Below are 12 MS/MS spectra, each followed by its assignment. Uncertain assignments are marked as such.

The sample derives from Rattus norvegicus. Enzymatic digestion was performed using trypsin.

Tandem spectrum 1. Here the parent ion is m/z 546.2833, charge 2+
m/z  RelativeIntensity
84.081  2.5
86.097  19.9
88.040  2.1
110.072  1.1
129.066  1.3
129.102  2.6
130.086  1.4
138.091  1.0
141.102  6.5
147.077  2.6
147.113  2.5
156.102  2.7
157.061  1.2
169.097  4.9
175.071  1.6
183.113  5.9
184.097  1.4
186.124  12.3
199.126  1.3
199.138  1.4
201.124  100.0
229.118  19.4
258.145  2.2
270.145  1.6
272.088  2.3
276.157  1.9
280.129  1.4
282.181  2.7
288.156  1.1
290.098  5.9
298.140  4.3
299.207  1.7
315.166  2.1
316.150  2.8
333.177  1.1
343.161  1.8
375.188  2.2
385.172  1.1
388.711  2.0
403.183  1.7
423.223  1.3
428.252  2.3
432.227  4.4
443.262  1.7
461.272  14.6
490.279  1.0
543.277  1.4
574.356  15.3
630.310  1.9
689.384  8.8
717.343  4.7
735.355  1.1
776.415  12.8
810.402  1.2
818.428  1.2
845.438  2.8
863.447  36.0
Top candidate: DLSSDIKE[+57.0215]K
ID confidence: tentative, 40%
Could also be: DLSSDIK[+57.0215]EK, speculative, 35%
Fragment annotation, assuming the first: [(84.081, "K-NH3 immonium"), (86.097, "L/I immonium"), (88.040, "a(1)"), (129.102, "y(1)-H2O"), (130.086, "y(1)-NH3"), (147.077, "int(SS-CO)"), (147.113, "y(1)"), (157.061, "int(SS-H2O)"), (175.071, "int(SS)"), (201.124, "a(2)"), (229.118, "b(2)"), (272.088, "int(SSD-H2O)"), (288.156, "a(3)"), (290.098, "int(SSD)"), (298.140, "b(3)-H2O"), (315.166, "y(2)-H2O"), (316.150, "b(3)"), (333.177, "y(2)"), (375.188, "a(4)"), (385.172, "b(4)-H2O"), (388.711, "y(6) 2+"), (403.183, "b(4)"), (423.223, "y(7)-H2O 2+"), (428.252, "int(IKE[+57.0215])"), (432.227, "y(7) 2+"), (443.262, "y(3)-H2O"), (461.272, "y(3)"), (543.277, "int(DIKE[+57.0215])"), (574.356, "y(4)"), (689.384, "y(5)"), (776.415, "y(6)"), (845.438, "y(7)-H2O"), (863.447, "y(7)")]

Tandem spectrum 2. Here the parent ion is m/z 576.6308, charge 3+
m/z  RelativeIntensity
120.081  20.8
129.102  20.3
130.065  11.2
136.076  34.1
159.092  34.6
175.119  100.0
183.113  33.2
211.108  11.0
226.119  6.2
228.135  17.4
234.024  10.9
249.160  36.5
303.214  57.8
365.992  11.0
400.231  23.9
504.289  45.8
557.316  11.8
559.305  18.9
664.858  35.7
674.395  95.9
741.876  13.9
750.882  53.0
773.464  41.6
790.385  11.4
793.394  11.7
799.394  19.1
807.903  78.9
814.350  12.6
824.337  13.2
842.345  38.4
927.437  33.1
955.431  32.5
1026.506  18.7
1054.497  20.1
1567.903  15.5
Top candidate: LNGDWFSIVVASNKR with a sodium ion in place of a proton (+21.982 Da); the site is not settled
ID confidence: good, 90%
Fragment annotation: [(120.081, "F immonium"), (159.092, "W immonium"), (175.119, "y(1)"), (211.108, "b(2)-NH3"), (228.135, "b(2)"), (303.214, "y(2)"), (400.231, "y(3)-NH3"), (504.289, "y(4)"), (557.316, "y(5)-H2O"), (674.395, "y(6)"), (741.876, "y(13)-H2O 2+"), (750.882, "y(13) 2+"), (773.464, "y(7)"), (799.394, "y(14)-NH3 2+"), (807.903, "y(14) 2+"), (814.350, "a(7)"), (824.337, "b(7)-H2O"), (842.345, "b(7)"), (927.437, "a(8)"), (955.431, "b(8)"), (1026.506, "a(9)"), (1054.497, "b(9)")]

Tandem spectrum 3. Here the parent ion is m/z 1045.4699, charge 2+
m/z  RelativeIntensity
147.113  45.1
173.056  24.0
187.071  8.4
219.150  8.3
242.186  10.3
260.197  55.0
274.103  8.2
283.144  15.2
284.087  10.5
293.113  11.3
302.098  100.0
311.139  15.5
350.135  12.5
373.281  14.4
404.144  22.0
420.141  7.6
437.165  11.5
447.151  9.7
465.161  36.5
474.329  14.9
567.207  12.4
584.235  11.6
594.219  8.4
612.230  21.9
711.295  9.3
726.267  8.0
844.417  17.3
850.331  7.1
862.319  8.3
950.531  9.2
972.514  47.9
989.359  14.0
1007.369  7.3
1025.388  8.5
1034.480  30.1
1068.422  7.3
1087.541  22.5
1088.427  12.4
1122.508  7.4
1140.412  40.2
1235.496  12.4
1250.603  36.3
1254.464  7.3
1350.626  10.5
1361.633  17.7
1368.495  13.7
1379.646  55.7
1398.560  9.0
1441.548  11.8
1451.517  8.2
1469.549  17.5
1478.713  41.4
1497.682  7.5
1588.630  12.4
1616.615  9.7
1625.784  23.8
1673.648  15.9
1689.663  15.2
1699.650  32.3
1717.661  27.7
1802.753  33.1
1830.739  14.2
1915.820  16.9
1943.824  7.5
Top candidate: DGEYFVEYDGGNTFTILK and a sodium ion in place of a proton (+21.982 Da), position not fixed by the fragments
ID confidence: good, 90%
Fragment annotation: [(147.113, "y(1)"), (173.056, "b(2)"), (187.071, "int(GE)"), (242.186, "y(2)-H2O"), (260.197, "y(2)"), (274.103, "a(3)"), (283.144, "int(YF-CO)"), (284.087, "b(3)-H2O"), (293.113, "int(EY)"), (302.098, "b(3)"), (311.139, "int(YF)"), (350.135, "int(GEY)"), (373.281, "y(3)"), (437.165, "a(4)"), (447.151, "b(4)-H2O"), (465.161, "b(4)"), (474.329, "y(4)"), (584.235, "a(5)"), (594.219, "b(5)-H2O"), (612.230, "b(5)"), (711.295, "b(6)"), (862.319, "b(7)"), (950.531, "y(9)"), (1007.369, "b(8)-H2O"), (1025.388, "b(8)"), (1140.412, "b(9)"), (1254.464, "b(11)"), (1361.633, "y(12)-H2O"), (1368.495, "b(12)"), (1379.646, "y(12)"), (1441.548, "a(13)"), (1469.549, "b(13)"), (1478.713, "y(13)"), (1588.630, "a(14)"), (1616.615, "b(14)"), (1625.784, "y(14)"), (1689.663, "a(15)"), (1699.650, "b(15)-H2O"), (1717.661, "b(15)"), (1802.753, "a(16)"), (1830.739, "b(16)"), (1943.824, "b(17)")]

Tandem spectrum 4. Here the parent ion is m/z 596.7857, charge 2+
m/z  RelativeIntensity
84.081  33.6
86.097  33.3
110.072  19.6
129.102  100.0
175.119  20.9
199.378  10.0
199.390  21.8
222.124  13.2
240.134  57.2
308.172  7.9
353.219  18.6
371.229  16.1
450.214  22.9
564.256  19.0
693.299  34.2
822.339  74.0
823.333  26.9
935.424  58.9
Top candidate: EKIEENGSMR
ID confidence: good, 85%
Formula: C47H81N15O19S
Share of listed intensity explained: 66%
Fragment annotation: [(84.081, "K-NH3 immonium"), (86.097, "L/I immonium"), (175.119, "y(1)"), (240.134, "b(2)-H2O"), (353.219, "b(3)-H2O"), (371.229, "b(3)"), (450.214, "y(4)"), (564.256, "y(5)"), (693.299, "y(6)"), (822.339, "y(7)"), (935.424, "y(8)")]

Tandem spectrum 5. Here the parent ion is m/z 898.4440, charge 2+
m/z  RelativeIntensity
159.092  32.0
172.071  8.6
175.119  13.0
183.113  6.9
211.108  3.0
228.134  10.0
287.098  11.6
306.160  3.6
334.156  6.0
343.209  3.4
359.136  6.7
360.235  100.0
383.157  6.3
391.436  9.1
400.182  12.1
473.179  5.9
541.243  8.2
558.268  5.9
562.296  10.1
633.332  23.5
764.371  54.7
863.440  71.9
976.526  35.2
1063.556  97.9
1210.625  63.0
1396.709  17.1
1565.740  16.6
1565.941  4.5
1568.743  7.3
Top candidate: LNGDWFSIVMASDK[+57.0215]R
ID confidence: good, 90%
Formula: C79H122N22O24S
Share of listed intensity explained: 92%
Fragment annotation: [(159.092, "W immonium"), (172.071, "int(NG)"), (175.119, "y(1)"), (211.108, "b(2)-NH3"), (228.134, "b(2)"), (287.098, "int(NGD)"), (306.160, "int(WF-CO)"), (334.156, "int(WF)"), (343.209, "y(2)-NH3"), (359.136, "int(GDW)"), (360.235, "y(2)"), (383.157, "b(4)-NH3"), (400.182, "b(4)"), (473.179, "int(NGDW)"), (562.296, "y(4)"), (633.332, "y(5)"), (764.371, "y(6)"), (863.440, "y(7)"), (976.526, "y(8)"), (1063.556, "y(9)"), (1210.625, "y(10)"), (1396.709, "y(11)"), (1568.743, "y(13)")]

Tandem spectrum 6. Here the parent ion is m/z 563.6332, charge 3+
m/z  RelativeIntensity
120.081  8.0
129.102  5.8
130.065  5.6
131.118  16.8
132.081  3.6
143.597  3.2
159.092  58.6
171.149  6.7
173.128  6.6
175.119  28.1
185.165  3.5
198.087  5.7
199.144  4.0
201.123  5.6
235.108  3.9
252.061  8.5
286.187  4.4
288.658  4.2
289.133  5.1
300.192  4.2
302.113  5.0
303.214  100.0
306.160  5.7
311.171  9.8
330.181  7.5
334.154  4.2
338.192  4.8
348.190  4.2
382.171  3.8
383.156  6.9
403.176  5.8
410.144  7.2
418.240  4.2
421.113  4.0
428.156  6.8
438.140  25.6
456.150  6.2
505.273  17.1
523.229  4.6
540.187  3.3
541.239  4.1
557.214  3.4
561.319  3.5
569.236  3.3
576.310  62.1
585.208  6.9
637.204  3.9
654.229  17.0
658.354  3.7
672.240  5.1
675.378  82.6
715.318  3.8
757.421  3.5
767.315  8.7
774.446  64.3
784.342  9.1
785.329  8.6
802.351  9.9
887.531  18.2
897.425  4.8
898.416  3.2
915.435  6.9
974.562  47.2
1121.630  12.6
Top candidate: LNGD[-18.0106]WFSIVVASDKR
ID confidence: good, 85%
Formula: C77H117N21O22
Share of listed intensity explained: 77%
Fragment annotation: [(120.081, "F immonium"), (143.597, "y(2)-NH3 2+"), (159.092, "W immonium"), (171.149, "int(VV-CO)"), (173.128, "int(SI-CO)"), (175.119, "y(1)"), (199.144, "int(VV)"), (201.123, "int(SI)"), (235.108, "int(FS)"), (286.187, "y(2)-NH3"), (288.658, "y(5) 2+"), (300.192, "int(SIV)"), (303.214, "y(2)"), (306.160, "int(WF-CO)"), (330.181, "int(FSI-H2O)"), (334.154, "int(WF)"), (338.192, "y(6) 2+"), (348.190, "int(FSI)"), (382.171, "b(4)"), (418.240, "y(3)"), (505.273, "y(4)"), (561.319, "y(10) 2+"), (576.310, "y(5)"), (658.354, "y(6)-NH3"), (675.378, "y(6)"), (715.318, "b(6)"), (757.421, "y(7)-NH3"), (774.446, "y(7)"), (784.342, "b(7)-H2O"), (785.329, "b(7)-NH3"), (802.351, "b(7)"), (887.531, "y(8)"), (897.425, "b(8)-H2O"), (898.416, "b(8)-NH3"), (915.435, "b(8)"), (974.562, "y(9)"), (1121.630, "y(10)")]

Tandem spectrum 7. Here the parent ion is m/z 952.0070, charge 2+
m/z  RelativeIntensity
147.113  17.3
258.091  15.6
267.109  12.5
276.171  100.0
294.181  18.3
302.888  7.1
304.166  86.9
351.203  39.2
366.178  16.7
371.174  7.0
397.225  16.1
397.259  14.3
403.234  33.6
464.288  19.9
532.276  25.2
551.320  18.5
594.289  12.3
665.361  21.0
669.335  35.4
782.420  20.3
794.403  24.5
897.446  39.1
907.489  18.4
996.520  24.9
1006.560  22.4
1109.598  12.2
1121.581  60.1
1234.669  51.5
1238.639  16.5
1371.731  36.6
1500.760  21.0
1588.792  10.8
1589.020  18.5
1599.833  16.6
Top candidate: [+57.0215]-VFVEHIDVLENSLGFK
ID confidence: fair, 70%
Fragment annotation: [(147.113, "y(1)"), (267.109, "int(EH)"), (276.171, "a(2)"), (294.181, "y(2)"), (304.166, "b(2)"), (351.203, "y(3)"), (366.178, "int(VEH)"), (403.234, "b(3)"), (464.288, "y(4)"), (532.276, "b(4)"), (551.320, "y(5)"), (665.361, "y(6)"), (669.335, "b(5)"), (782.420, "b(6)"), (794.403, "y(7)"), (897.446, "b(7)"), (907.489, "y(8)"), (996.520, "b(8)"), (1006.560, "y(9)"), (1109.598, "b(9)"), (1121.581, "y(10)"), (1234.669, "y(11)"), (1238.639, "b(10)"), (1371.731, "y(12)"), (1500.760, "y(13)"), (1599.833, "y(14)")]

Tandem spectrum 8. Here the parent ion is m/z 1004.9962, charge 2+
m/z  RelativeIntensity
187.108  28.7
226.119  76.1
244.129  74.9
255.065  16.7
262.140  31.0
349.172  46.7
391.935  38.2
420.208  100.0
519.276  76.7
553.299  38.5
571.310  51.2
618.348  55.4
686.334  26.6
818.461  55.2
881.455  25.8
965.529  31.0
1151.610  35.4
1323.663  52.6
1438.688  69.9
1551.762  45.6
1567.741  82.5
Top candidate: DVDKLN[+0.9840]GDWFSIVVASDK
ID confidence: firm, 99%
Formula: C90H137N21O31
Share of listed intensity explained: 77%
Fragment annotation: [(187.108, "a(2)"), (244.129, "y(2)-H2O"), (262.140, "y(2)"), (349.172, "y(3)"), (420.208, "y(4)"), (519.276, "y(5)"), (553.299, "b(5)-H2O"), (571.310, "b(5)"), (618.348, "y(6)"), (686.334, "b(6)"), (818.461, "y(8)"), (965.529, "y(9)"), (1151.610, "y(10)"), (1323.663, "y(12)"), (1438.688, "y(13)"), (1551.762, "y(14)")]

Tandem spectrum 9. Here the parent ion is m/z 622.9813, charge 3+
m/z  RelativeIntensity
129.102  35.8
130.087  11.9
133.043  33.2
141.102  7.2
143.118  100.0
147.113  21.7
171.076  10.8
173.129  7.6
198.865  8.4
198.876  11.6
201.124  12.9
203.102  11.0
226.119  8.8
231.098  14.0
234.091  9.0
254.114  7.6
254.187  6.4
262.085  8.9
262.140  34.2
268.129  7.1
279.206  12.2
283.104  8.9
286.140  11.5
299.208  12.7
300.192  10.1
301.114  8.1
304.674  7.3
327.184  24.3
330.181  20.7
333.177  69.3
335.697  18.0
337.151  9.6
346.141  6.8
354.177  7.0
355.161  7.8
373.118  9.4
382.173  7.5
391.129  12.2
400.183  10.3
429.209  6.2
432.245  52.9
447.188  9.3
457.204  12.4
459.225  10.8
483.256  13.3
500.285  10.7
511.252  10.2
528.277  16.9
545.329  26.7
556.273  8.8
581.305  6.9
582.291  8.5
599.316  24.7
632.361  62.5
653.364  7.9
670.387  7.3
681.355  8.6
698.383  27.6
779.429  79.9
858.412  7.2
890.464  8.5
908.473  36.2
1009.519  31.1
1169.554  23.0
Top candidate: [+57.0215]-IKENGVC[+57.0215]TEFSLVADK
ID confidence: tentative, 55%
Could also be: IK[+57.0215]ENGVC[+57.0215]TEFSLVADK, speculative, 15%
Fragment annotation, assuming the first: [(129.102, "y(1)-H2O"), (130.087, "y(1)-NH3"), (133.043, "C(cam) immonium"), (141.102, "b(2)-H2O 2+"), (143.118, "a(1)"), (147.113, "y(1)"), (173.129, "int(SL-CO)"), (201.124, "int(SL)"), (203.102, "int(TE-CO)"), (231.098, "int(TE)"), (234.091, "int(C[+57.0215]T-CO)"), (262.085, "int(C[+57.0215]T)"), (262.140, "y(2)"), (283.104, "int(ENG-H2O)"), (286.140, "int(VAD)"), (299.208, "b(2)"), (300.192, "int(SLV)"), (301.114, "int(ENG)"), (333.177, "y(3)"), (373.118, "int(C[+57.0215]TE-H2O)"), (391.129, "int(C[+57.0215]TE)"), (400.183, "int(ENGV)"), (429.209, "int(KENG)"), (432.245, "y(4)"), (545.329, "y(5)"), (581.305, "b(5)-H2O"), (582.291, "b(5)-NH3"), (599.316, "b(5)"), (632.361, "y(6)"), (670.387, "a(6)"), (681.355, "b(6)-NH3"), (698.383, "b(6)"), (779.429, "y(7)"), (858.412, "b(7)"), (890.464, "y(8)-H2O"), (908.473, "y(8)"), (1009.519, "y(9)"), (1169.554, "y(10)")]

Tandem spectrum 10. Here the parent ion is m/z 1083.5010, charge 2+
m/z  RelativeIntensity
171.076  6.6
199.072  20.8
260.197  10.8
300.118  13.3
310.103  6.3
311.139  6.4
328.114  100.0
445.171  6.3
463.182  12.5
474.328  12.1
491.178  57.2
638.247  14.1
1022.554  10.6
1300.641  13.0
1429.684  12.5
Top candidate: [+26.0157]-DGEYFVEYDGENTFTILK
ID confidence: good, 90%
Share of listed intensity explained: 98%
Fragment annotation: [(171.076, "a(2)"), (199.072, "b(2)"), (260.197, "y(2)"), (300.118, "a(3)"), (310.103, "b(3)-H2O"), (311.139, "int(YF)"), (328.114, "b(3)"), (463.182, "a(4)"), (474.328, "y(4)"), (491.178, "b(4)"), (638.247, "b(5)"), (1022.554, "y(9)"), (1300.641, "y(11)"), (1429.684, "y(12)")]

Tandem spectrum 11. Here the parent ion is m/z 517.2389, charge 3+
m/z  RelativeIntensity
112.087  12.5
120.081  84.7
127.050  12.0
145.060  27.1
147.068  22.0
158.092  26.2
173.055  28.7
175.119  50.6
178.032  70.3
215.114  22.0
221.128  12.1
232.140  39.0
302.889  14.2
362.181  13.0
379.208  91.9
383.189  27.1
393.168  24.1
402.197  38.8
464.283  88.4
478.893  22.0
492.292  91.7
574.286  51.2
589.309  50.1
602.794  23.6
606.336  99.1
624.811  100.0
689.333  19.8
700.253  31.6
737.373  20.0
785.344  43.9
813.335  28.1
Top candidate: unidentified

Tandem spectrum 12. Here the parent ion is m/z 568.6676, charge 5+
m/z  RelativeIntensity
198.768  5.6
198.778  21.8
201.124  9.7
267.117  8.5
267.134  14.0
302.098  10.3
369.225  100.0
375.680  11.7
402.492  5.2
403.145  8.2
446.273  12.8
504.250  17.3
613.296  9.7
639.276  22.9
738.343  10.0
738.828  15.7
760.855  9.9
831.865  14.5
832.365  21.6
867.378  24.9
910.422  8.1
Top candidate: MYQKPIIQSEYGADAVSGLHEDPPR + a calcium ion in place of two protons (+37.947 Da) (site open)
ID confidence: tentative, 40%
Fragment annotation: [(267.117, "a(2)"), (267.134, "b(4)-H2O 2+"), (369.225, "y(3)"), (375.680, "y(6) 2+"), (504.250, "y(9) 2+"), (613.296, "y(5)"), (738.828, "b(12) 2+"), (831.865, "b(14) 2+"), (832.365, "b(14) 2+ isotope"), (867.378, "b(15) 2+")]